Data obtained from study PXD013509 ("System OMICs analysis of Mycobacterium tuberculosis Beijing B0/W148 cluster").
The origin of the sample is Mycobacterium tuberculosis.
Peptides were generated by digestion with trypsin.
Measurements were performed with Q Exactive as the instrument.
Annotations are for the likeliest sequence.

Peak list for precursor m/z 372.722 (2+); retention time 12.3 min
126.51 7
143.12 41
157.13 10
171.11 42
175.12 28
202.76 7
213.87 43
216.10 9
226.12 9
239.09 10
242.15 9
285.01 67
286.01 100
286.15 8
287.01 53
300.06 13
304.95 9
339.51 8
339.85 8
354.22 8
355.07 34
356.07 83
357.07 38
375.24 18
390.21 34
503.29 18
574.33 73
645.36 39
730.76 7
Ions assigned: 175.12 is y1; 390.21 is y3; 503.29 is y4; 574.33 is y5; 645.36 is y6; 171.11 is b2; 242.15 is b3; 286.15 is y2-NH3; 143.12 is a2
What it could be: {"VAAISQR": "99%"}
Mods: none; Explained intensity: 35%; Protein match: Probable cytosol aminopeptidase (pepA, P9WHT3); Protein positions: 414-420; Observed mass: 743.429 Da